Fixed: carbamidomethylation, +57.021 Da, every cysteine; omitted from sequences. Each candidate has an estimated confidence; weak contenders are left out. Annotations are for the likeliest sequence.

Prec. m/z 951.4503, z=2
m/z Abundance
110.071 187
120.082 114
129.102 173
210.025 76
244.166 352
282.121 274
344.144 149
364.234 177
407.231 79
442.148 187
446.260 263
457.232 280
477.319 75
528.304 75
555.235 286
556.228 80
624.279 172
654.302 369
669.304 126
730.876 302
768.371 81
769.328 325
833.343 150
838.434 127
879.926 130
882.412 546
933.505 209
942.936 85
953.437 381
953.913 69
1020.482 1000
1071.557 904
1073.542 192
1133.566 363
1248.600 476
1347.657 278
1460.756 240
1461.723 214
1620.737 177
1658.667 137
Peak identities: 244.166 [y2 +PK]; 407.231 [y3 +Y]; 624.279 [y5 +GC]; 1020.482 [y9]; 1133.566 [y10 +L]; 1248.600 [y11 +D]; 1347.657 [y12 +V]; 1460.756 [y13 +L]; 730.876 [y13^2+]; 282.121 [b3 +SGH]; 442.148 [b4 +C]; 555.235 [b5 +L]; 654.302 [b6 +V]; 769.328 [b7 +D]; 882.412 [b8 +L]; 129.102 [y1-18]; 942.936 [precursor-17^2+]; 110.071 [imm. H]
Best candidate: SGHCLVDLPGLEGCYPK
Assignment confidence: 0.99
Mods: only the fixed ones
Error: +2.6 ppm
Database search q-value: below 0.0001
Species: Homo sapiens
Termini: one end was not made by the enzyme

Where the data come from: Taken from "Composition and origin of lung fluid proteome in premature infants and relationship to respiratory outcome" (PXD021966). The biological source of the sample is Homo sapiens. Recorded for this sample: material: tracheal aspirate; clinical group: intubated premature infant with lung injury. Digestion of the proteins employed trypsin. The measurements used Q Exactive as the mass spectrometer and HCD for fragmentation.